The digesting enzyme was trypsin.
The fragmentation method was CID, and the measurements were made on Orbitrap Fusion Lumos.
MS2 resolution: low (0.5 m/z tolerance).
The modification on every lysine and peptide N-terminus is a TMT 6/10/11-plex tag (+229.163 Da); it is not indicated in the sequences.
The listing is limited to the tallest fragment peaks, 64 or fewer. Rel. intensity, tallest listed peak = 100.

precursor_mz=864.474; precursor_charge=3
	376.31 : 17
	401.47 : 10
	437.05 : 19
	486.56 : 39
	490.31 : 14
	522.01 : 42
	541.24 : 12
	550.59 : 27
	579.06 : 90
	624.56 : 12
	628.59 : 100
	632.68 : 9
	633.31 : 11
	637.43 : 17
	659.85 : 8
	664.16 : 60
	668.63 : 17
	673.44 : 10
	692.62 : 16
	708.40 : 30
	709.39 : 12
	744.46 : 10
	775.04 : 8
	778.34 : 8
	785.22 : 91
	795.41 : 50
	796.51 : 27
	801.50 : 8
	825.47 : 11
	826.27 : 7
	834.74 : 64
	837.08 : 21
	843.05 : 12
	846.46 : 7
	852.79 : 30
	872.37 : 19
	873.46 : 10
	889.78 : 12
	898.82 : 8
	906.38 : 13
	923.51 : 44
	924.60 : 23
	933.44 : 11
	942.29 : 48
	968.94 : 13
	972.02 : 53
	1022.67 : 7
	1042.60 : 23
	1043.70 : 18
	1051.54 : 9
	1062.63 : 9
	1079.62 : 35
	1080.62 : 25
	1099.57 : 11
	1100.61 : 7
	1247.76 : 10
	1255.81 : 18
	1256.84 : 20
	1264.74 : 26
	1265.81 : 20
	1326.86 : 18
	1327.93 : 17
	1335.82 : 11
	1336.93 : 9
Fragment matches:
376.31  y1
490.31  y2
637.43  y3
708.40  y4
795.41  y5
923.51  y6
1022.67  y7
1079.62  y8
1264.74  y10
1335.82  y11
775.04  y14^2
673.44  b5
744.46  b6
801.50  b7
872.37  b8
1042.60  b10
522.01  b10^2
579.06  b12^2
1255.81  b13
628.59  b13^2
1326.86  b14
664.16  b14^2
692.62  b15^2
785.22  b17^2
834.74  b18^2
898.82  b19^2
942.29  b20^2
1051.54  b22^2
778.34  y5-17
825.47  b18-18^2
709.39  y4 13C
796.51  y5 13C
873.46  b8 13C
924.60  y6 13C
1043.70  b10 13C
1080.62  y8 13C
1265.81  y10 13C
1327.93  b14 13C
1336.93  y11 13C
Interpretation: SLATAAGAVAGGVAGQGVQSAM[Oxidation]NK selected as M+1 - 0.90
Formula: C103[13C]8H190N30[15N]2O36S; Monoisotopic mass: 2589.3950 Da; Cleavages seen: 17 of 23; Precursor neutral mass: 2590.400 Da (M+1 peak); Stretches of unproven order: S1-A5, V9-A10